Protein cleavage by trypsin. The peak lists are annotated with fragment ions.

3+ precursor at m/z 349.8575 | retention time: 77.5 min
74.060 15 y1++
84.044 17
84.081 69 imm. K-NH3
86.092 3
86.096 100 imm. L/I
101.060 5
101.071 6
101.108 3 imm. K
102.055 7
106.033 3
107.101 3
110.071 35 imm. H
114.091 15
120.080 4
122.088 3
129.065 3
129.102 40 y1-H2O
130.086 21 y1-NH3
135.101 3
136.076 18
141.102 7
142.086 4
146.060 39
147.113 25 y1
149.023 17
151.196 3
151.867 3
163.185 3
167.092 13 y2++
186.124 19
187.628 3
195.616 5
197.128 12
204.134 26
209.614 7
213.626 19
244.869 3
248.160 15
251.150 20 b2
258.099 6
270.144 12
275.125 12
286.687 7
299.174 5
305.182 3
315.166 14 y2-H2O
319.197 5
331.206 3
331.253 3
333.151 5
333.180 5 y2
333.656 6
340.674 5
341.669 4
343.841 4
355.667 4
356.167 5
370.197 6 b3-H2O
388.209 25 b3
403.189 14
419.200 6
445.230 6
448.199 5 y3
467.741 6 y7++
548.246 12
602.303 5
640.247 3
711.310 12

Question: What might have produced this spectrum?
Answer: LHHLVDE[Carbamidomethyl]K
Conf.: 90%

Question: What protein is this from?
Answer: Bifunctional DNA-directed RNA polymerase subunit beta-beta' (rpoBC, O25806, Helicobacter pylori), residues 1267 to 1274.

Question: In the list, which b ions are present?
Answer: b2 and b3.

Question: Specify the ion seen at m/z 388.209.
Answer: Peak m/z 388.209 -> b3: the first 3 residues (LHH), charge 1+.